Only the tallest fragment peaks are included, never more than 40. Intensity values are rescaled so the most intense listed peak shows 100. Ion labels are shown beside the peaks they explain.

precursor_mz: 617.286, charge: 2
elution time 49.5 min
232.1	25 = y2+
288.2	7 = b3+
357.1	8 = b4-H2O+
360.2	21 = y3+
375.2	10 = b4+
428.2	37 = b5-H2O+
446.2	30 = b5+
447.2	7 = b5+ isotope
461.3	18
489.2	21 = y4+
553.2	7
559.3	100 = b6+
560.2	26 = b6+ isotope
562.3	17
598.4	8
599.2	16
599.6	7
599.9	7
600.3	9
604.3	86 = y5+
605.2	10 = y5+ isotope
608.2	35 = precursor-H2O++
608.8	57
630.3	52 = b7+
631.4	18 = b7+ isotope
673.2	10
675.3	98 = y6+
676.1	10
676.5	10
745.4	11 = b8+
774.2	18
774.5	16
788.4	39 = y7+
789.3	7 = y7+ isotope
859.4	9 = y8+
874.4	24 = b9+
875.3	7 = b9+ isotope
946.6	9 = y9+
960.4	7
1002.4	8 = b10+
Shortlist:
* (+42.01)-SSASALADEQGR | firm
Modifications: acetylation on the N-terminus
Chemical formula: C48H80N16O22
Explained intensity: 76%
Backbone bonds with an ion: 8 of 11
Species: Prymnesium parvum

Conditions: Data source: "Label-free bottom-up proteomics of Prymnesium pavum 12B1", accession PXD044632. Material from Prymnesium parvum was analysed. Recorded for this sample: strain: 12B1; material: lyophilized cell pellet; extract: tryptic peptides (urea/SDS lysate). Protease used: trypsin. Instrument = Orbitrap Fusion; fragmentation = CID. Fragment tolerance: 0.5 m/z.